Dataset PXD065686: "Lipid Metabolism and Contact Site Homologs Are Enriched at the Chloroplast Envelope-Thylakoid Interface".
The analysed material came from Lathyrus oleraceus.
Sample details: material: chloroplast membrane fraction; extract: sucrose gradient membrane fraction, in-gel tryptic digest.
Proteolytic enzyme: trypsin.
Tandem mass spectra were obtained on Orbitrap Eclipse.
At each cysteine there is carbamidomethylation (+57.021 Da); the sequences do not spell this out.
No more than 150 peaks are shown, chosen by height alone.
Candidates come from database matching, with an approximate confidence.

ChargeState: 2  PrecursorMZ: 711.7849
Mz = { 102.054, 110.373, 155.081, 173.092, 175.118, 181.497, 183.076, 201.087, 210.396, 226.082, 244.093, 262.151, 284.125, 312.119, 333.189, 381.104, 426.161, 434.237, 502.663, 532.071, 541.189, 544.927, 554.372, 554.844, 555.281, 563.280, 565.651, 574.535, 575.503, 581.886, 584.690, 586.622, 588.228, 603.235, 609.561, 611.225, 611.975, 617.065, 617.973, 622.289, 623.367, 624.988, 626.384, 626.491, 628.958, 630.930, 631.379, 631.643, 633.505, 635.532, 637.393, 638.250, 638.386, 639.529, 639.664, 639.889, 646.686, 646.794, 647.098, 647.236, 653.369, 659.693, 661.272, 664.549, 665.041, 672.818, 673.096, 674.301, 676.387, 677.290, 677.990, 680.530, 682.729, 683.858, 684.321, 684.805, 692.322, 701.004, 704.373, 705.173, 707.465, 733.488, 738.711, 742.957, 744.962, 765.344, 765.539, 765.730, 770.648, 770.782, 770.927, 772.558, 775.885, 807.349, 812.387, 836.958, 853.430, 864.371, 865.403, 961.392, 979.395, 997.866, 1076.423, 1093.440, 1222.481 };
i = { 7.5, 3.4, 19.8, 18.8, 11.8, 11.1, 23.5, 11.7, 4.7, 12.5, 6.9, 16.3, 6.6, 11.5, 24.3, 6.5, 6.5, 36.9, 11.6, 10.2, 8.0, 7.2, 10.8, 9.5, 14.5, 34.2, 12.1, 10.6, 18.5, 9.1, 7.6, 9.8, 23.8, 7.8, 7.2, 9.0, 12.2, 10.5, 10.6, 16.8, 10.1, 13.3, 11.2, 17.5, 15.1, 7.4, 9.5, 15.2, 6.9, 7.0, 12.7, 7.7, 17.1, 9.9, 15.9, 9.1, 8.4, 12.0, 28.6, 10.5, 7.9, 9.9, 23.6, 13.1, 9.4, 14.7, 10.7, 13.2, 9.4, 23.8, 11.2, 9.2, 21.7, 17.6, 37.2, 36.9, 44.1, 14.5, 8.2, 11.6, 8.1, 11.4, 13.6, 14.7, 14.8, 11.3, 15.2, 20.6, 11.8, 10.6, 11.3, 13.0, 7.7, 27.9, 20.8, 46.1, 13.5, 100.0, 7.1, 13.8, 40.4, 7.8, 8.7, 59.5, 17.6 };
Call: EAENN[Deamidated]GDEETASR 99%
PTMs: deamidation on N5 | Mass error: +0.7 ppm | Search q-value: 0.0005 | Source protein: Uncharacterized protein (KIW84_030279, A0A9D5AZ73) | Protein positions: 153-165 | Species: Pisum sativum | Order not fixed by the main ion series: E1-A2
What each peak is:
y1	175.118
y2	262.151
y3	333.189
y4	434.237
y5	563.280
y6	692.322
y7	807.349
y8	864.371
y9	979.395
y10	1093.440
y11	1222.481
b2	201.087
y9-H2O	961.392
y10-NH3	1076.423
y11-NH3++	603.235
b2-H2O	183.076
b3-H2O	312.119
b4-H2O	426.161
b5-H2O	541.189
a1	102.054
a2	173.092